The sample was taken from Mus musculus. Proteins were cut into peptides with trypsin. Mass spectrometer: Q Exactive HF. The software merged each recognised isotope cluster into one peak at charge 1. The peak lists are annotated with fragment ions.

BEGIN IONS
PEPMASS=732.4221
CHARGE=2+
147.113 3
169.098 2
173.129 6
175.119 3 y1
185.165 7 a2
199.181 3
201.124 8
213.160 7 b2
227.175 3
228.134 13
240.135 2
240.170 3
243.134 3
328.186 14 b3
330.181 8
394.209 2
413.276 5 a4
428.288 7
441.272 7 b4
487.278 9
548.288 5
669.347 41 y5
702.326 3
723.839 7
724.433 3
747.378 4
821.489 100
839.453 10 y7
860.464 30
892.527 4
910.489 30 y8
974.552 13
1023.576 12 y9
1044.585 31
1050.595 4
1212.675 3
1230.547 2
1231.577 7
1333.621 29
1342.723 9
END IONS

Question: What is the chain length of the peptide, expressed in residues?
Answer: Its length is 13 residues.

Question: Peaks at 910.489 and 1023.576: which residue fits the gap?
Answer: For a gap of 113.087, the match is leucine or isoleucine (L/I), with residue mass 113.084.

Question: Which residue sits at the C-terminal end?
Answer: R, that is, arginine.

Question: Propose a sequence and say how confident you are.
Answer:
1) LVDIIAAVPPHYR, probability 99%